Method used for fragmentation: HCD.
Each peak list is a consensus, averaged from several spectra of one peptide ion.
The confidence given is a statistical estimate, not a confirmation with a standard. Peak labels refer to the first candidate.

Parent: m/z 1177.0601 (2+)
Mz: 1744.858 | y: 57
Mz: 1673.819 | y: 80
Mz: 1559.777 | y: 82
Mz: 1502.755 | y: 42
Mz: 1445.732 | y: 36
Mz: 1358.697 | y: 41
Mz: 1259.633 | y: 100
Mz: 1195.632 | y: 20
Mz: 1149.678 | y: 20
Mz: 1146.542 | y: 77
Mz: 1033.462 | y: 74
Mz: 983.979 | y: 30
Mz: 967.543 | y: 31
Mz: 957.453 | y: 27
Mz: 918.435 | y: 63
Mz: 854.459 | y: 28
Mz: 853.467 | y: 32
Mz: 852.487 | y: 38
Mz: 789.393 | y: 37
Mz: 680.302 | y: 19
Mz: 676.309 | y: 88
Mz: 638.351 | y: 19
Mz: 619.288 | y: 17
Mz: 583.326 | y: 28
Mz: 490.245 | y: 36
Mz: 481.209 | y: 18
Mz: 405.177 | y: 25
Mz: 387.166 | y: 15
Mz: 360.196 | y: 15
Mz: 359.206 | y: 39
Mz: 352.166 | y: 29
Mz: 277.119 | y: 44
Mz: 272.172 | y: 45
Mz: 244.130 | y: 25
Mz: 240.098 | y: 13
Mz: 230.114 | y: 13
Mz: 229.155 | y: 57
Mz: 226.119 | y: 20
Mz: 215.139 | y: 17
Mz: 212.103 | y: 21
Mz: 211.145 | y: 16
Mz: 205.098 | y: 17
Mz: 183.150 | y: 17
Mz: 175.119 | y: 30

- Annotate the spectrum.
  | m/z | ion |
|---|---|
| 175.119 | y1 |
| 272.172 | y2 |
| 359.206 | y3 |
| 490.245 | y4 |
| 619.288 | y5 |
| 676.309 | y6 |
| 789.393 | y7 |
| 918.435 | y8 |
| 1033.462 | y9 |
| 1146.542 | y10 |
| 1259.633 | y11 |
| 1358.697 | y12 |
| 1445.732 | y13 |
| 1502.755 | y14 |
| 1559.777 | y15 |
| 1673.819 | y16 |
| 1744.858 | y17 |
| 205.098 | b2 |
| 352.166 | b3 |
| 481.209 | b4 |
| 680.302 | b6 |
| 226.119 | internal GSV-H2O |
| 244.130 | internal GSV |
| 277.119 | internal FE |
| 387.166 | internal FEQ-H2O |
| 405.177 | internal FEQ |

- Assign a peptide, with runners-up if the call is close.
  GFFEQANGGSVLLDEIGEMSPR (99%)

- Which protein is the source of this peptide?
  HTH-type transcriptional regulatory protein TyrR (tyrR, P07604), residues 285 to 306.

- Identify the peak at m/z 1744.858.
  You are looking at y17 at m/z 1744.858, which corresponds to the last 17 residues (ANGGSVLLDEIGEMSPR), charge 1+.

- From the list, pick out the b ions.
  b2, b3, b4 and b6.